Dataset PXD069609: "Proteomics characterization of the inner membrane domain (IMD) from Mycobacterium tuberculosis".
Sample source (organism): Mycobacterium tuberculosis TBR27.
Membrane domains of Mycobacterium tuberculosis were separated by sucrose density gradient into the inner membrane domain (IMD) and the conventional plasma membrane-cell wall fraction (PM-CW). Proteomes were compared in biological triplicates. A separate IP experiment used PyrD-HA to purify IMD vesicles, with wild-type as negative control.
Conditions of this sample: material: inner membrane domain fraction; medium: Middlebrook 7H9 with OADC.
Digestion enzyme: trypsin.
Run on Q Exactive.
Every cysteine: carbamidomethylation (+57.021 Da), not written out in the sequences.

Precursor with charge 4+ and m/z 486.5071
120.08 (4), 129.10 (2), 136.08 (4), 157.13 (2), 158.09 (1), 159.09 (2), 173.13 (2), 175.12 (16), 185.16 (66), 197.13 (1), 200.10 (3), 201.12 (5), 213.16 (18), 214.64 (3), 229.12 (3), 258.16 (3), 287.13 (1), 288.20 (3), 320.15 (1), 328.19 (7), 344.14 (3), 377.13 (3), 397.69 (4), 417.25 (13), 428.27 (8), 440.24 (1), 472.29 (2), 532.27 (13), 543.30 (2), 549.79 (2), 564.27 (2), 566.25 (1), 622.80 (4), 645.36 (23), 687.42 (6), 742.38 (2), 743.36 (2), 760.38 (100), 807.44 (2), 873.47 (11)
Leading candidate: SPIAALVTEM[+15.9949]LEEITGPR
How sure: 60%
Alternative assignments: PVLM[+15.9949]PELGESVTEGTVIR [5%]
The evidence is split between these peptides.
Explained peaks for the leading candidate: 175.12 (y1+ +R) | 440.24 (b5+) | 158.09 (y1-NH3+) | 328.19 (y6-NH3++) | 743.36 (y13-H2O++)
Probably mixed in: VIDIDLER (2+, m/z 486.77): 213.16 (b2+) | 417.25 (y3+) | 532.27 (y4+) | 645.36 (y5+) | 760.38 (y6+) | 873.47 (y7+)